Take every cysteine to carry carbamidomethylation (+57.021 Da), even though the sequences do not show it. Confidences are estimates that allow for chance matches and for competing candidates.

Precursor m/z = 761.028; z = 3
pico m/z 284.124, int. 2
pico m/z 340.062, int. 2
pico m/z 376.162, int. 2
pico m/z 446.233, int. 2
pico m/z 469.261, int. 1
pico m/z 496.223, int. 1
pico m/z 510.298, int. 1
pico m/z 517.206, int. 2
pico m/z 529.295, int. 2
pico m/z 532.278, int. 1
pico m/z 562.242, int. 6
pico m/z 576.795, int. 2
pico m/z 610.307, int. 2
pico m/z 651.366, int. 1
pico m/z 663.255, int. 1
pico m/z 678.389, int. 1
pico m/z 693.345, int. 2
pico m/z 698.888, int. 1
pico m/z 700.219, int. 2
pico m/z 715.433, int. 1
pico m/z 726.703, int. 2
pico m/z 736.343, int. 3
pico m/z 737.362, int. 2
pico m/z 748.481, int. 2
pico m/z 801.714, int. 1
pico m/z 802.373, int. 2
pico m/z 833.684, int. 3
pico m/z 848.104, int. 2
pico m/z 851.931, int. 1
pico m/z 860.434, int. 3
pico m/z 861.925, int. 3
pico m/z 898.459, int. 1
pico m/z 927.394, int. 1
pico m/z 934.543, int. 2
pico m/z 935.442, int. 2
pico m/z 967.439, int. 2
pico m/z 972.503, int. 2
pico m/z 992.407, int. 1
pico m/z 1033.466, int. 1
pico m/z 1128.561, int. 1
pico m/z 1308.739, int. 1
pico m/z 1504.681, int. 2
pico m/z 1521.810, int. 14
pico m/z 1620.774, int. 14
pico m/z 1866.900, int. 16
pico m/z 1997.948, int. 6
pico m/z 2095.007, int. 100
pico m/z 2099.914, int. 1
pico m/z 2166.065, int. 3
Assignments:
y9^2 610.307
y13 1620.774
y14^2 860.434
y15 1866.900
y16 1997.948
y17 2095.007
y18 2166.065
b3 284.124
b5 562.242
y13-NH3^2 802.373
Matches:
1) DAPMFVMGVNHEK[+86.0368]YDNSLK, probability 30%
2) DAPMFVMGVNHEKYDNSLK[+86.0368], probability 10%
3) other, probability 60%
Neutral mass: 2280.062 Da

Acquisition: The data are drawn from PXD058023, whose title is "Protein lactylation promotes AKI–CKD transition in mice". Sample from Mus musculus. Experimental condition: material: kidney. Proteolysis was carried out with trypsin. These spectra were measured on timsTOF Pro. Where isotope peaks gave a fragment's charge, it was converted to its singly charged m/z.